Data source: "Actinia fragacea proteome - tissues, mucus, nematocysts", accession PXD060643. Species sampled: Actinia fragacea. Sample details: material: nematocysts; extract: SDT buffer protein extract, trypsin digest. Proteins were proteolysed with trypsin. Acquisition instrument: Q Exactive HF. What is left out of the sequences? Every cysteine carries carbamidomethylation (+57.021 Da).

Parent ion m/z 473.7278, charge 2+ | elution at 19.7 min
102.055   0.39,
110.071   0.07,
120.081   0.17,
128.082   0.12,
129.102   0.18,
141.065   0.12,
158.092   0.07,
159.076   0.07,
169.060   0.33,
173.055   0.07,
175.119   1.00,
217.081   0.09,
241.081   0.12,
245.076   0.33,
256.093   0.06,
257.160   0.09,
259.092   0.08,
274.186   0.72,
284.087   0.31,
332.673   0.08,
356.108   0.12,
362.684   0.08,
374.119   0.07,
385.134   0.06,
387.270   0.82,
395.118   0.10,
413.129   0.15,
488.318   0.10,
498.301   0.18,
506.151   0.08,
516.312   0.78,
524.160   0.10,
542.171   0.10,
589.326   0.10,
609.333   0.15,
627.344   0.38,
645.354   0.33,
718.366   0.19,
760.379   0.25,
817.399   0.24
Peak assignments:
* 175.12 = y1 +R
* 274.19 = y2 +V
* 387.27 = y3 +L
* 516.31 = y4 +E
* 645.35 = y5 +E
* 760.38 = y6 +D
* 817.40 = y7 +G
* 158.09 = y1-NH3
* 257.16 = y2-NH3
* 498.30 = y4-H2O
* 627.34 = y5-H2O
* 169.06 = b2-H2O
* 284.09 = b3-H2O
* 413.13 = b4-H2O
* 542.17 = b5-H2O
* 102.06 = a1
* 159.08 = a2
* 173.06 = int GD
* 217.08 = int DE-CO
* 241.08 = int EE-H2O
* 245.08 = int DE
* 259.09 = int EE
* 356.11 = int DEE-H2O
* 374.12 = int DEE
Best candidate: EGDEELVR
P(correct): 0.99
Close rivals: n/a
Calculated mass: 945.4403 Da | Precursor error: +0.7 ppm | Share of listed intensity explained: 80% | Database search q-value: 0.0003 | Measured neutral mass: 945.441 Da | Residues the ladder does not order: none